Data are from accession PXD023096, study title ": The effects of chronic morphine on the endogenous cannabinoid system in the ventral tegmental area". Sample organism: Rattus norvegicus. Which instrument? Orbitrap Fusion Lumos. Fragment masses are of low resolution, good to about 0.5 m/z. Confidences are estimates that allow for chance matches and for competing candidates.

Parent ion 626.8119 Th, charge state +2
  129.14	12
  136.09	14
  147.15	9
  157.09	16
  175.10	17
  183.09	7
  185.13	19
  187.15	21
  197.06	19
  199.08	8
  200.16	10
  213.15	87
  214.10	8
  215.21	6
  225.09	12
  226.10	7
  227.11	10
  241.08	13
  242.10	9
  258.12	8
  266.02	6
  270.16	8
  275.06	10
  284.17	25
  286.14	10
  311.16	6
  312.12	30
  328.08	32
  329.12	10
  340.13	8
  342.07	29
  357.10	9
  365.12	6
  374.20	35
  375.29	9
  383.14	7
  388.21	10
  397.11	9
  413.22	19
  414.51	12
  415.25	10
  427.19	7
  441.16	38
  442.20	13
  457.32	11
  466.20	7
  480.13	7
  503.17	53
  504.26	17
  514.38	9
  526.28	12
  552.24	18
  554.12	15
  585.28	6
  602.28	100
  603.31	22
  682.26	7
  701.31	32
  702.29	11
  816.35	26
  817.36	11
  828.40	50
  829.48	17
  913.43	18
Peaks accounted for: y1 (175.10), y3 (374.20), y4 (503.17), y5 (602.28), y6 (701.31), y7 (816.35), y8 (913.43), y8 2+ (457.32), b2 (225.09), b3 (340.13), b5 (552.24), y1-H2O (157.09), y2-NH3 (286.14), y5-NH3 (585.28), a2 (197.06), a3 (312.12), y3 13C (375.29), y4 13C (504.26), y5 13C (603.31), y6 13C (702.29), y7 13C (817.36)
Hits:
1. [Gln->pyro-Glu]-QIDPDVVEAQR [firm]
Formula: C53H85N15O20; Precursor error: -0.2 ppm; Bonds covered: 8 of 10; From protein: Deubiquitinating protein VCPIP1 (Vcpip1, Q8CF97); Location: 1095-1105; Order not fixed by the main ion series: Q1-I2, A9-Q10